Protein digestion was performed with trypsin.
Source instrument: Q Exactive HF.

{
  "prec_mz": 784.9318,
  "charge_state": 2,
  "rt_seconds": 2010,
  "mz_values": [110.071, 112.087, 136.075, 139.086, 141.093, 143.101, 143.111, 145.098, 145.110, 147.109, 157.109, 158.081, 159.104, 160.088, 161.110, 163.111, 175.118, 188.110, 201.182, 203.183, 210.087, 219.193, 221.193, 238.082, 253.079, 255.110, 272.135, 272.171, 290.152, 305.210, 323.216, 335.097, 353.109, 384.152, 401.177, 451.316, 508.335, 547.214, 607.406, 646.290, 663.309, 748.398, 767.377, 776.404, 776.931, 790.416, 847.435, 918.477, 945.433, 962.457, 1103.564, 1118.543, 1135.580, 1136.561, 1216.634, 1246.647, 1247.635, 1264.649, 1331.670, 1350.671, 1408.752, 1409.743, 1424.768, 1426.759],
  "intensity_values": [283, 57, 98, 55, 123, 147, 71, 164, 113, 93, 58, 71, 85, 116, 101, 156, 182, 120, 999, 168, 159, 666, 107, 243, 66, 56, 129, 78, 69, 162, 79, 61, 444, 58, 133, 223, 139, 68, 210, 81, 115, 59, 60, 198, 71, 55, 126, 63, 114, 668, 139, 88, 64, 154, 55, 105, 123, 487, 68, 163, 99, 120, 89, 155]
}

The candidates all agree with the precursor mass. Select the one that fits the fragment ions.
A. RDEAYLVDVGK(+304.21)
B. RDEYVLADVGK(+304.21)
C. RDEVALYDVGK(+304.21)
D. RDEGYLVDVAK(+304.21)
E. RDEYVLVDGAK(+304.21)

(B)

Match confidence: near certain, 99%
Identified fragments:
112.09	immonium R-NH3
136.08	immonium Y
255.11	b2-NH3
272.14	b2
305.21	intact tag
384.15	b3-NH3
401.18	b3
451.32	y1
508.34	y2
547.21	b4-NH3
607.41	y3
646.29	b5-NH3
663.31	b5
748.40	a6
776.40	b6
847.44	b7
945.43	b8-NH3
962.46	b8
1118.54	b10